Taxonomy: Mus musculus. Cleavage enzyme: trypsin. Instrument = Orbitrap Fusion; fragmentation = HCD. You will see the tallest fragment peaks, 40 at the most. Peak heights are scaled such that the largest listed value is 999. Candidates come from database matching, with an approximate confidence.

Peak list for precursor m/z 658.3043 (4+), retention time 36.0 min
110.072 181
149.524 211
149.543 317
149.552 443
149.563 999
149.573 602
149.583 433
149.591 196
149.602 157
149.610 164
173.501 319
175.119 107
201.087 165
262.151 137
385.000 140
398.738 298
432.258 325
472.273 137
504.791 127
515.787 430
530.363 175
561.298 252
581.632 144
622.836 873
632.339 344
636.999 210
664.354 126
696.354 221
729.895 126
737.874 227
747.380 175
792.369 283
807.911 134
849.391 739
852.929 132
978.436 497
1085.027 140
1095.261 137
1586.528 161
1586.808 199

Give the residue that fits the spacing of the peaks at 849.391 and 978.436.
The residue matching the gap of 129.045 is glutamate (E), residue mass 129.043.

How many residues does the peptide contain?
It contains 20 residues.

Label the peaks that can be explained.
175.119: y1+ +R, 262.151: y2+ +S, 432.258: y4+ +AV, 561.298: y5+ +E, 632.339: y6+ +A, 792.369: y7+ +C[Carbamidomethyl], 849.391: y8+ +G, 978.436: y9+ +E, 530.363: b2+ +PK[TMTpro], 398.738: b4++ +HE, 472.273: b5++ +F, 515.787: b6++ +S, 622.836: b8++ +VD, 696.354: b9++ +M[Oxidation], 737.874: b10-H2O++, 201.087: internal AE, 110.072: Imm-H

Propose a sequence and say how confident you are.
PK[TMTpro]HEFSVDM[Oxidation]TC[Carbamidomethyl]EGC[Carbamidomethyl]AEAVSR, confident

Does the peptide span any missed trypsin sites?
Yes, 1; the enzyme did not cut after K2.

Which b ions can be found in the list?
b2, b4, b5, b6, b8 and b9.

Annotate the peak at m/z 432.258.
The peak at m/z 432.258 is y4+: the last 4 residues (AVSR), charge 1+.